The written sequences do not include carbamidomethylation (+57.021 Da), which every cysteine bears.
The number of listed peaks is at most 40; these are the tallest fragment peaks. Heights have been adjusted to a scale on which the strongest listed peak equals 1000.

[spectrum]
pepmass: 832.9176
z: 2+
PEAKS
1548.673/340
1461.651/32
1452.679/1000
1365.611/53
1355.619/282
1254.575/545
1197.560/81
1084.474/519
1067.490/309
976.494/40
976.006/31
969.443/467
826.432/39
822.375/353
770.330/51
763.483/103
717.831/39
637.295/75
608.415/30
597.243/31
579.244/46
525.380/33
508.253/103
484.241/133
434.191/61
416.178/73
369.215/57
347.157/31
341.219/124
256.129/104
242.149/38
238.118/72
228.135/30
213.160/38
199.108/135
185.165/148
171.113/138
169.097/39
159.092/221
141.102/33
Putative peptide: LVPTGLDFGQEGFT[Formyl]R
Estimated probability: 0.85
Runners-up: something unlisted [0.15]
Modifications: formylation on T14; Elemental formula: C75H113N19O24; Monoisotopic mass: 1663.8206 Da; Precursor error: +0.0 ppm; Explained intensity: 71%; Bond coverage: 9 of 14; Order taken from the database: L1-V2, G9-Q10, G12-R15
Peak annotations:
mz,ion
508.25,y4
637.30,y5
822.38,y7
969.44,y8
1084.47,y9
1197.56,y10
1254.58,y11
1355.62,y12
1452.68,y13
213.16,b2
717.83,y13-H2O^2
185.17,a2
171.11,internal GL
199.11,internal PT
238.12,internal PTG-H2O
256.13,internal PTG
369.22,internal PTGL
484.24,internal PTGLD

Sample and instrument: The material is from Mus musculus. Proteins were cut into peptides with trypsin. Instrument = Orbitrap Fusion Lumos. Processing: isotope clusters collapsed and converted to charge 1; other peaks left as measured.